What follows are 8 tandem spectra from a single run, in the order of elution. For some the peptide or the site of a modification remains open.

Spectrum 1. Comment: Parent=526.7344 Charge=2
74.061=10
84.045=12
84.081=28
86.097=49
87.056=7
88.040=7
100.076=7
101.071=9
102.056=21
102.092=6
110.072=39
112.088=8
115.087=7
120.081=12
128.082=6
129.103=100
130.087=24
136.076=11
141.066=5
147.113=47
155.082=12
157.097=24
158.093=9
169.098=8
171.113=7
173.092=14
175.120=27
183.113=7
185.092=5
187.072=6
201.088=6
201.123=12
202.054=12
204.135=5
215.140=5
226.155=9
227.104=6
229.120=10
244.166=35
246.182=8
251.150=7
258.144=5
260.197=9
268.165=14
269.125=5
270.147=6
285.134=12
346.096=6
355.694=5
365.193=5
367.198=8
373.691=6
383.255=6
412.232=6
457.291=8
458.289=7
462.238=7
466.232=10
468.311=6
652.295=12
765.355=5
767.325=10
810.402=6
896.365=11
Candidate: GVEDGEGM[Dioxidation]VK
Confidence: fairly high, 85%
Close rivals: none found
Modified residues: dioxidation on M8
Precursor mass error: +4.8 ppm
Organism: Caenorhabditis elegans
Residues whose order the peaks leave open: G1-V2, G5-E6, G7-M8
Peak identities:
74.061=10 (?)
84.045=12 (Imm-E-H2O)
84.081=28 (Imm-K-NH3)
86.097=49 (?)
87.056=7 (?)
88.040=7 (Imm-D)
100.076=7 (?)
101.071=9 (?)
102.056=21 (Imm-E)
102.092=6 (?)
110.072=39 (?)
112.088=8 (?)
115.087=7 (?)
120.081=12 (?)
128.082=6 (?)
129.103=100 (a2)
130.087=24 (y1-NH3)
136.076=11 (?)
141.066=5 (?)
147.113=47 (y1)
155.082=12 (?)
157.097=24 (b2)
158.093=9 (?)
169.098=8 (?)
171.113=7 (?)
173.092=14 (?)
175.120=27 (?)
183.113=7 (?)
185.092=5 (?)
187.072=6 (?)
201.088=6 (?)
201.123=12 (?)
202.054=12 (?)
204.135=5 (?)
215.140=5 (?)
226.155=9 (?)
227.104=6 (?)
229.120=10 (?)
244.166=35 (?)
246.182=8 (y2)
251.150=7 (?)
258.144=5 (a3)
260.197=9 (?)
268.165=14 (?)
269.125=5 (?)
270.147=6 (?)
285.134=12 (?)
346.096=6 (?)
355.694=5 (?)
365.193=5 (?)
367.198=8 (?)
373.691=6 (?)
383.255=6 (?)
412.232=6 (?)
457.291=8 (?)
458.289=7 (?)
462.238=7 (?)
466.232=10 (y4)
468.311=6 (?)
652.295=12 (y6)
765.355=5 (?)
767.325=10 (y7)
810.402=6 (?)
896.365=11 (y8)

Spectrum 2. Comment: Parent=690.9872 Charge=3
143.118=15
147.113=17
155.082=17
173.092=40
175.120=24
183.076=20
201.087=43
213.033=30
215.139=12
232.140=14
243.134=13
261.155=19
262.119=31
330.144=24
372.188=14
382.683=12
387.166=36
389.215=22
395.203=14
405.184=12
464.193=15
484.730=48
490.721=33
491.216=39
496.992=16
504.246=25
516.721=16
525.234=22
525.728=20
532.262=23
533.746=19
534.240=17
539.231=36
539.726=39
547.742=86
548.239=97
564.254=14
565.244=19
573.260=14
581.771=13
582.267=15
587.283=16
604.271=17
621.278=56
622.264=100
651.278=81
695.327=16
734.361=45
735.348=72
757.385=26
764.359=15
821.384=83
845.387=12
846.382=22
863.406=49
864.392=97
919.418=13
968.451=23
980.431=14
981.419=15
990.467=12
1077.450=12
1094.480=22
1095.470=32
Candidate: TGVHHYNGN[Deamidated]NIELGTAC[Carbamidomethyl]GR
Confidence: low, 40%
Close rivals: TGVHHYN[Deamidated]GNNIELGTAC[Carbamidomethyl]GR, very low, 25%; TGVHHYNGNN[Deamidated]IELGTAC[Carbamidomethyl]GR, very low, 10%
The doubt is over which residue is modified.
Peak identities, assuming the first:
143.118=15 (?)
147.113=17 (?)
155.082=17 (?)
173.092=40 (?)
175.120=24 (y1)
183.076=20 (?)
201.087=43 (?)
213.033=30 (?)
215.139=12 (?)
232.140=14 (y2)
243.134=13 (?)
261.155=19 (?)
262.119=31 (?)
330.144=24 (?)
372.188=14 (?)
382.683=12 (?)
387.166=36 (?)
389.215=22 (?)
395.203=14 (b4)
405.184=12 (b7^2)
464.193=15 (?)
484.730=48 (?)
490.721=33 (?)
491.216=39 (b9^2)
496.992=16 (?)
504.246=25 (?)
516.721=16 (?)
525.234=22 (?)
525.728=20 (?)
532.262=23 (b5)
533.746=19 (?)
534.240=17 (?)
539.231=36 (b10-H2O^2)
539.726=39 (b10-NH3^2)
547.742=86 (?)
548.239=97 (b10^2)
564.254=14 (y5)
565.244=19 (?)
573.260=14 (?)
581.771=13 (?)
582.267=15 (?)
587.283=16 (?)
604.271=17 (?)
621.278=56 (y6)
622.264=100 (?)
651.278=81 (?)
695.327=16 (b6)
734.361=45 (y7)
735.348=72 (?)
757.385=26 (?)
764.359=15 (?)
821.384=83 (?)
845.387=12 (y8-H2O)
846.382=22 (y8-NH3)
863.406=49 (y8)
864.392=97 (?)
919.418=13 (?)
968.451=23 (?)
980.431=14 (?)
981.419=15 (b9)
990.467=12 (?)
1077.450=12 (b10-H2O)
1094.480=22 (?)
1095.470=32 (b10)

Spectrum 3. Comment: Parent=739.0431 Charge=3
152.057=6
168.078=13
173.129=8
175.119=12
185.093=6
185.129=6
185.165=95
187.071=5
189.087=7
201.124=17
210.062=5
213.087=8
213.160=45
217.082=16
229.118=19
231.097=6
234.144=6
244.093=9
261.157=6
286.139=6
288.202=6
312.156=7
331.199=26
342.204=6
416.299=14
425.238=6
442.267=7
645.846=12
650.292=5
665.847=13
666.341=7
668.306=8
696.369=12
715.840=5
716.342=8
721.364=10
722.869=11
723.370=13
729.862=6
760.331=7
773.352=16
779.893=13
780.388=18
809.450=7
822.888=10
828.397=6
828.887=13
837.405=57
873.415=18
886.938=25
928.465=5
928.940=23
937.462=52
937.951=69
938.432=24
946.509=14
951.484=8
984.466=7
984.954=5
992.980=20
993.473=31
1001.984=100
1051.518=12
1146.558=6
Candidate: LVETVN[Deamidated]NNFSERHEEIRK
Confidence: low, 50%
Close rivals: LVETVNN[Deamidated]NFSERHEEIRK, very low, 30%; LVETVNNN[Deamidated]FSERHEEIRK, very low, 15%
The doubt is over which residue is modified.
Organism: Caenorhabditis elegans
Peak identities, assuming the first:
152.057=6 (?)
168.078=13 (?)
173.129=8 (internal TV-CO)
175.119=12 (?)
185.093=6 (?)
185.129=6 (?)
185.165=95 (a2)
187.071=5 (?)
189.087=7 (internal SE-CO)
201.124=17 (internal TV)
210.062=5 (?)
213.087=8 (internal ET-H2O)
213.160=45 (b2)
217.082=16 (internal SE)
229.118=19 (internal VE)
231.097=6 (internal ET)
234.144=6 (?)
244.093=9 (?)
261.157=6 (?)
286.139=6 (?)
288.202=6 (?)
312.156=7 (?)
331.199=26 (?)
342.204=6 (b3)
416.299=14 (y3)
425.238=6 (b4-H2O)
442.267=7 (?)
645.846=12 (?)
650.292=5 (?)
665.847=13 (y10^2)
666.341=7 (?)
668.306=8 (?)
696.369=12 (?)
715.840=5 (?)
716.342=8 (?)
721.364=10 (?)
722.869=11 (y11^2)
723.370=13 (y11^2 iso1)
729.862=6 (?)
760.331=7 (?)
773.352=16 (?)
779.893=13 (y12^2)
780.388=18 (y12^2 iso1)
809.450=7 (?)
822.888=10 (?)
828.397=6 (y13-H2O^2)
828.887=13 (y13-NH3^2)
837.405=57 (y13^2)
873.415=18 (?)
886.938=25 (y14^2)
928.465=5 (y15-H2O^2)
928.940=23 (?)
937.462=52 (y15^2)
937.951=69 (?)
938.432=24 (?)
946.509=14 (?)
951.484=8 (?)
984.466=7 (?)
984.954=5 (?)
992.980=20 (y16-H2O^2)
993.473=31 (y16-NH3^2)
1001.984=100 (y16^2)
1051.518=12 (y17^2)
1146.558=6 (?)

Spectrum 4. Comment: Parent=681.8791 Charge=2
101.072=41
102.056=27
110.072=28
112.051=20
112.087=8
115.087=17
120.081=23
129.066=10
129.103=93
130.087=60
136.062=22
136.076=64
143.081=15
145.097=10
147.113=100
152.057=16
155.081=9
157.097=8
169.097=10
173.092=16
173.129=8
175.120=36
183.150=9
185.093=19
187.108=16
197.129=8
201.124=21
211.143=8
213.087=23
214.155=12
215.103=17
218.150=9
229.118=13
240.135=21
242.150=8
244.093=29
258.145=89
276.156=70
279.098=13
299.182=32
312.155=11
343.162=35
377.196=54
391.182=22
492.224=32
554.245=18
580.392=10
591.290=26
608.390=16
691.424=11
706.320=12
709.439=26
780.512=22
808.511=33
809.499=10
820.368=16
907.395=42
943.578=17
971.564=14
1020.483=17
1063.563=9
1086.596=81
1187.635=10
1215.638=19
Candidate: AARPLVTVYDEK with an M+1 precursor
Confidence: high, 99%
Close rivals: none found
Modified residues: none
Organism: Caenorhabditis elegans
Residues whose order the peaks leave open: P4-V6
Peak identities:
101.072=41 (?)
102.056=27 (Imm-E)
110.072=28 (?)
112.051=20 (?)
112.087=8 (Imm-R-NH3)
115.087=17 (a2)
120.081=23 (?)
129.066=10 (?)
129.103=93 (y1-H2O)
130.087=60 (y1-NH3)
136.062=22 (?)
136.076=64 (Imm-Y)
143.081=15 (b2)
145.097=10 (?)
147.113=100 (y1)
152.057=16 (?)
155.081=9 (?)
157.097=8 (?)
169.097=10 (?)
173.092=16 (?)
173.129=8 (internal VT-CO)
175.120=36 (?)
183.150=9 (internal PL-CO)
185.093=19 (?)
187.108=16 (?)
197.129=8 (?)
201.124=21 (internal VT)
211.143=8 (internal PL)
213.087=23 (?)
214.155=12 (?)
215.103=17 (?)
218.150=9 (?)
229.118=13 (?)
240.135=21 (?)
242.150=8 (?)
244.093=29 (?)
258.145=89 (y2-H2O)
276.156=70 (y2)
279.098=13 (internal YD)
299.182=32 (b3)
312.155=11 (?)
343.162=35 (?)
377.196=54 (?)
391.182=22 (y3)
492.224=32 (?)
554.245=18 (y4)
580.392=10 (a6)
591.290=26 (?)
608.390=16 (b6)
691.424=11 (b7-H2O)
706.320=12 (?)
709.439=26 (b7)
780.512=22 (a8)
808.511=33 (b8)
809.499=10 (?)
820.368=16 (?)
907.395=42 (?)
943.578=17 (a9)
971.564=14 (b9)
1020.483=17 (?)
1063.563=9 (y9)
1086.596=81 (b10)
1187.635=10 (?)
1215.638=19 (b11)

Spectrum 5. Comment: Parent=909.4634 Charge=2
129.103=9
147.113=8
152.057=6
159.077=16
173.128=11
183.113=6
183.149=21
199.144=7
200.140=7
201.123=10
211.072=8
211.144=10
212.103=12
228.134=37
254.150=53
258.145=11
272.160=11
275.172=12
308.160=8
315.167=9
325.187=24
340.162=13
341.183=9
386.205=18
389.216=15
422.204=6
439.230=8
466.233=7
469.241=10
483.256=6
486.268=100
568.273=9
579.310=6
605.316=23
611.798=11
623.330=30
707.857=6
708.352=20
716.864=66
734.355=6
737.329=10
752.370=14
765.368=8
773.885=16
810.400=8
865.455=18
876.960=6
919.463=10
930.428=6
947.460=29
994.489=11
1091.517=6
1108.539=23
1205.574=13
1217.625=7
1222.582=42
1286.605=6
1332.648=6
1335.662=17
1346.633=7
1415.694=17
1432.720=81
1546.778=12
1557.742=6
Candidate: ASINPLNNELEHPNQK
Confidence: high, 99%
Close rivals: none found
Modified residues: none
Precursor mass error: +3.0 ppm
Organism: Caenorhabditis elegans
Residues whose order the peaks leave open: A1-S2
Peak identities:
129.103=9 (y1-H2O)
147.113=8 (y1)
152.057=6 (?)
159.077=16 (b2)
173.128=11 (internal SI-CO)
183.113=6 (internal SI-H2O)
183.149=21 (internal PL-CO)
199.144=7 (?)
200.140=7 (internal IN-CO)
201.123=10 (internal SI)
211.072=8 (?)
211.144=10 (internal PL)
212.103=12 (internal NP)
228.134=37 (internal IN)
254.150=53 (b3-H2O)
258.145=11 (y2-NH3)
272.160=11 (b3)
275.172=12 (y2)
308.160=8 (?)
315.167=9 (internal SIN)
325.187=24 (internal INP)
340.162=13 (internal PNQ)
341.183=9 (?)
386.205=18 (b4)
389.216=15 (y3)
422.204=6 (?)
439.230=8 (internal NPLN)
466.233=7 (b5-NH3)
469.241=10 (y4-NH3)
483.256=6 (b5)
486.268=100 (y4)
568.273=9 (internal PLNNE)
579.310=6 (b6-NH3)
605.316=23 (?)
611.798=11 (y10^2)
623.330=30 (y5)
707.857=6 (y12-H2O^2)
708.352=20 (y12-NH3^2)
716.864=66 (y12^2)
734.355=6 (y6-H2O)
737.329=10 (?)
752.370=14 (y6)
765.368=8 (y13-NH3^2)
773.885=16 (y13^2)
810.400=8 (?)
865.455=18 (y7)
876.960=6 (?)
919.463=10 (?)
930.428=6 (?)
947.460=29 (?)
994.489=11 (y8)
1091.517=6 (y9-NH3)
1108.539=23 (y9)
1205.574=13 (?)
1217.625=7 (?)
1222.582=42 (y10)
1286.605=6 (?)
1332.648=6 (b12)
1335.662=17 (y11)
1346.633=7 (?)
1415.694=17 (y12-NH3)
1432.720=81 (y12)
1546.778=12 (y13)
1557.742=6 (?)

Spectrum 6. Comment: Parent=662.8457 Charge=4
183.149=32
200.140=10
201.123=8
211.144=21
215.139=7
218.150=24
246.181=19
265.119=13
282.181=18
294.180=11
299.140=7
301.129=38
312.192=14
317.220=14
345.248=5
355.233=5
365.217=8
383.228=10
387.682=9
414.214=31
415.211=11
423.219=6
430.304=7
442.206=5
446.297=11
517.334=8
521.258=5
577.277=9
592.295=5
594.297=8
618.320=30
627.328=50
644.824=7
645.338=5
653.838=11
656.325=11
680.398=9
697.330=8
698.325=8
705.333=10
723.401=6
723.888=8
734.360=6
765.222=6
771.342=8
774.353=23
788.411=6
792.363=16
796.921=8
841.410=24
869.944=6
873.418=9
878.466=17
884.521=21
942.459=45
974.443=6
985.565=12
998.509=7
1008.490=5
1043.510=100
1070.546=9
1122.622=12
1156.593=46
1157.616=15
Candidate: YHLYQSVYEQNVHTPNNITVVK with an M+2 precursor
Confidence: fairly high, 90%
Close rivals: none found
Modified residues: none
Organism: Caenorhabditis elegans
Residues whose order the peaks leave open: Y1-H2, V7-Y8, E9-V12, P15-I18, V21-K22
Peak identities:
183.149=32 (?)
200.140=10 (?)
201.123=8 (?)
211.144=21 (?)
215.139=7 (y4-NH3^2)
218.150=24 (?)
246.181=19 (y2)
265.119=13 (?)
282.181=18 (?)
294.180=11 (?)
299.140=7 (?)
301.129=38 (b2)
312.192=14 (?)
317.220=14 (?)
345.248=5 (y3)
355.233=5 (?)
365.217=8 (?)
383.228=10 (?)
387.682=9 (b6-H2O^2)
414.214=31 (b3)
415.211=11 (?)
423.219=6 (?)
430.304=7 (?)
442.206=5 (?)
446.297=11 (y4)
517.334=8 (?)
521.258=5 (?)
577.277=9 (b4)
592.295=5 (?)
594.297=8 (?)
618.320=30 (?)
627.328=50 (?)
644.824=7 (?)
645.338=5 (?)
653.838=11 (?)
656.325=11 (?)
680.398=9 (?)
697.330=8 (?)
698.325=8 (?)
705.333=10 (b5)
723.401=6 (y13-H2O^2)
723.888=8 (y13-NH3^2)
734.360=6 (b18^3)
765.222=6 (?)
771.342=8 (?)
774.353=23 (b6-H2O)
788.411=6 (y14-NH3^2)
792.363=16 (b6)
796.921=8 (y14^2)
841.410=24 (?)
869.944=6 (y15-NH3^2)
873.418=9 (b7-H2O)
878.466=17 (?)
884.521=21 (y8)
942.459=45 (?)
974.443=6 (?)
985.565=12 (y9)
998.509=7 (?)
1008.490=5 (?)
1043.510=100 (?)
1070.546=9 (?)
1122.622=12 (y10)
1156.593=46 (?)
1157.616=15 (?)

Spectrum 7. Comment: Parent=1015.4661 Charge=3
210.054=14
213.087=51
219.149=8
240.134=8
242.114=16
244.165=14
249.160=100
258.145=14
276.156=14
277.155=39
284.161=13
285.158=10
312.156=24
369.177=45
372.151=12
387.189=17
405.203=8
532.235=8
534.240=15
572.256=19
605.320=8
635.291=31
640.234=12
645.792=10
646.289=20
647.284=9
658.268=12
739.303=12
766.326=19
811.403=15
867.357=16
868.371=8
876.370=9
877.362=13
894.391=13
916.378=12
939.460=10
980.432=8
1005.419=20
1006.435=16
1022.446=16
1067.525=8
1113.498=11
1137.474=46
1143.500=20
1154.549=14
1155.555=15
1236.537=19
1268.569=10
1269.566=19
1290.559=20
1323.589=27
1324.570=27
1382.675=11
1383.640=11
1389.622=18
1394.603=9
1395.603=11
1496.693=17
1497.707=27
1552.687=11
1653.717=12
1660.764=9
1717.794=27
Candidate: YLADNDSHVQFVTGTASVDQQMTEEEK with an M+2 precursor
Confidence: high, 99%
Close rivals: none found
Modified residues: none
Organism: Caenorhabditis elegans
Residues whose order the peaks leave open: Y1-L2, A3-H8, V9-Q10, G14-T15, E26-K27
Peak identities:
210.054=14 (?)
213.087=51 (?)
219.149=8 (?)
240.134=8 (?)
242.114=16 (?)
244.165=14 (?)
249.160=100 (a2)
258.145=14 (y2-H2O)
276.156=14 (y2)
277.155=39 (b2)
284.161=13 (?)
285.158=10 (?)
312.156=24 (?)
369.177=45 (?)
372.151=12 (internal DQQ)
387.189=17 (y3-H2O)
405.203=8 (y3)
532.235=8 (?)
534.240=15 (y4)
572.256=19 (b10^2)
605.320=8 (?)
635.291=31 (y5)
640.234=12 (?)
645.792=10 (b11^2)
646.289=20 (b11^2 iso1)
647.284=9 (?)
658.268=12 (?)
739.303=12 (?)
766.326=19 (y6)
811.403=15 (?)
867.357=16 (?)
868.371=8 (?)
876.370=9 (y7-H2O)
877.362=13 (y7-NH3)
894.391=13 (y7)
916.378=12 (b8)
939.460=10 (?)
980.432=8 (?)
1005.419=20 (y8-NH3)
1006.435=16 (?)
1022.446=16 (y8)
1067.525=8 (?)
1113.498=11 (?)
1137.474=46 (y9)
1143.500=20 (b10)
1154.549=14 (?)
1155.555=15 (?)
1236.537=19 (y10)
1268.569=10 (?)
1269.566=19 (?)
1290.559=20 (b11)
1323.589=27 (y11)
1324.570=27 (?)
1382.675=11 (?)
1383.640=11 (?)
1389.622=18 (b12)
1394.603=9 (y12)
1395.603=11 (y12 iso1)
1496.693=17 (?)
1497.707=27 (?)
1552.687=11 (y14)
1653.717=12 (y15)
1660.764=9 (?)
1717.794=27 (?)

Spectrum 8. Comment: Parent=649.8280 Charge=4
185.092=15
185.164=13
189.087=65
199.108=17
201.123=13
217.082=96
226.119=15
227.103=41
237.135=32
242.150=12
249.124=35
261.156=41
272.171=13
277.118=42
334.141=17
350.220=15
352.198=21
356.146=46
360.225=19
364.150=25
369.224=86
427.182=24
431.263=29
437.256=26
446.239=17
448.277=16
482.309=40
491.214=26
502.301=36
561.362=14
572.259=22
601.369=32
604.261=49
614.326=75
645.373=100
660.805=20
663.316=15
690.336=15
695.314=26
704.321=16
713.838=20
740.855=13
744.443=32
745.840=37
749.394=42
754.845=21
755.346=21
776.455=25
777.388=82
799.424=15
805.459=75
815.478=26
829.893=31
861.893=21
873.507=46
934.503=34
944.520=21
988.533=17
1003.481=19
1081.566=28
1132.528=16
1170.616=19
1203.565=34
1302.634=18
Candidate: ERRDNYM[Oxidation]PEISTVDPSQLTSIK with an M+1 precursor
Confidence: fairly high, 90%
Close rivals: none found
Modified residues: oxidation on M7
Organism: Caenorhabditis elegans
Residues whose order the peaks leave open: E1-M7, P8-E9, S16-Q17, T19-K22
Peak identities:
185.092=15 (?)
185.164=13 (?)
189.087=65 (?)
199.108=17 (?)
201.123=13 (?)
217.082=96 (?)
226.119=15 (?)
227.103=41 (?)
237.135=32 (?)
242.150=12 (?)
249.124=35 (?)
261.156=41 (?)
272.171=13 (?)
277.118=42 (?)
334.141=17 (?)
350.220=15 (?)
352.198=21 (?)
356.146=46 (?)
360.225=19 (?)
364.150=25 (?)
369.224=86 (?)
427.182=24 (?)
431.263=29 (?)
437.256=26 (y8^2)
446.239=17 (?)
448.277=16 (y4)
482.309=40 (?)
491.214=26 (b7^2)
502.301=36 (?)
561.362=14 (y5)
572.259=22 (?)
601.369=32 (?)
604.261=49 (b9^2)
614.326=75 (?)
645.373=100 (?)
660.805=20 (b10^2)
663.316=15 (?)
690.336=15 (?)
695.314=26 (b11-H2O^2)
704.321=16 (b11^2)
713.838=20 (?)
740.855=13 (?)
744.443=32 (?)
745.840=37 (b12-H2O^2)
749.394=42 (?)
754.845=21 (b12^2)
755.346=21 (b12^2 iso1)
776.455=25 (y7)
777.388=82 (?)
799.424=15 (y15-NH3^2)
805.459=75 (?)
815.478=26 (?)
829.893=31 (?)
861.893=21 (b14^2)
873.507=46 (y8)
934.503=34 (?)
944.520=21 (?)
988.533=17 (y9)
1003.481=19 (?)
1081.566=28 (?)
1132.528=16 (?)
1170.616=19 (?)
1203.565=34 (?)
1302.634=18 (?)

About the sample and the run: The study's record names Caenorhabditis elegans and Homo sapiens. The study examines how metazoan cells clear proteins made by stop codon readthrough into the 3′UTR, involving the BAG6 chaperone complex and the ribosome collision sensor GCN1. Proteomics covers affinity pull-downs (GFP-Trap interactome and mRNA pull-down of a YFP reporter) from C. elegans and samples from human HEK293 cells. Proteins were proteolysed with trypsin. MS/MS on Q Exactive HF, fragmentation by HCD.